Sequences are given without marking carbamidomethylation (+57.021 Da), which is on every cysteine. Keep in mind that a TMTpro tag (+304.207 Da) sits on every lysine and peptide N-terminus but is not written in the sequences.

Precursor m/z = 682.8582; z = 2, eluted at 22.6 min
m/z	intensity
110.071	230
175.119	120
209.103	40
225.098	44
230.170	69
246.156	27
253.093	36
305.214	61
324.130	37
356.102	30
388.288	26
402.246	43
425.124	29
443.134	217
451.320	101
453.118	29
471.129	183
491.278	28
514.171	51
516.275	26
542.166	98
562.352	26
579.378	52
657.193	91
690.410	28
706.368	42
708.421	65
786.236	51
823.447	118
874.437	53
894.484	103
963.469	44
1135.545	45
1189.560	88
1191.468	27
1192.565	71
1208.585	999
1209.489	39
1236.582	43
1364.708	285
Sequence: GESQQEVQR
Certainty: very likely
Other contenders: none found
Formula: C49[13C]7H94N16[15N]2O21 | Matched intensity: 18% | Cleavages seen: 4 of 8 | Stretches of unproven order: G1-E2, S3-Q4, Q5-E6, V7-Q8
Fragment annotation: 175.119 -> y1, 305.214 -> tag ion, 402.246 -> y3, 491.278 -> b2, 706.368 -> b4, 874.437 -> y7, 963.469 -> b6, 1364.708 -> precursor

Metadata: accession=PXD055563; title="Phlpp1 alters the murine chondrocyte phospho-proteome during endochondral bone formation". Species: Mus musculus. The sample: material: chondrocytes; extract: total protein (unenriched); fraction: 07. For digestion, trypsin was used. Acquisition instrument: Orbitrap Fusion Lumos.